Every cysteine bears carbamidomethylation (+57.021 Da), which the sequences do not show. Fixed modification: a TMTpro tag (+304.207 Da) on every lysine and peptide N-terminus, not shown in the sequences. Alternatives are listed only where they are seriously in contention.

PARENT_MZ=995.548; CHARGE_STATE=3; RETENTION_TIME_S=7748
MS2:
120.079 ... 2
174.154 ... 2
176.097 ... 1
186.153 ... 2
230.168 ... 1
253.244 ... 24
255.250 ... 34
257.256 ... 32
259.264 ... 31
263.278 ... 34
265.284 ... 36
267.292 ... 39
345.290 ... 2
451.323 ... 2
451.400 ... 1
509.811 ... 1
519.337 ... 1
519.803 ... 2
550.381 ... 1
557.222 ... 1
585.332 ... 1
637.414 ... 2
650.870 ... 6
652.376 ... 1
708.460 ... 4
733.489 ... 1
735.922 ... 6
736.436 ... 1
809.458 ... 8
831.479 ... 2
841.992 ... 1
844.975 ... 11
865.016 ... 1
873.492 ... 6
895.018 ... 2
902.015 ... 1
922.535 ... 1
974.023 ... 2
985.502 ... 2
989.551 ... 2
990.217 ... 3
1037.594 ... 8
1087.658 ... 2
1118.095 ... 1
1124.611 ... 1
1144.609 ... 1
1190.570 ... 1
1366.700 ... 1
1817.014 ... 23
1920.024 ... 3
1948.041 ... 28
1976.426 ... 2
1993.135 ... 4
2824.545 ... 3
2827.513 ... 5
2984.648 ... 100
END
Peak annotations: imm F (120.079); y1 (451.323); y2 (550.381); y3 (637.414); b6 2+ (650.870); y4 (708.460); b8 2+ (735.922); b9 2+ (809.458); b10 2+ (844.975); b11 2+ (873.492); y6-H2O (922.535); precursor-H2O 3+ (989.551); y7 (1037.594); b12 (1817.014); b13 (1948.041)
Matches:
#1 YSTKPDAVFAGAMPTMASVK: near certain
Modified residues: only the fixed ones | Chemical formula: C116[13C]21H221N25[15N]6O37S2 | Monoisotopic mass: 2983.6333 Da | Intensity explained: 22% | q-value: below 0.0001 | Order taken from the database: Y1-D6, A7-V8, P14-M16

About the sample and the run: The sample is from Cricetulus griseus. Conditions of this sample: run type: fraction series; strain: CHO-K1 GS; material: cells; extract: tryptic peptides, high pH reversed-phase fraction; fraction: fraction 4. Protein digestion was performed with trypsin. Which instrument? timsTOF Pro.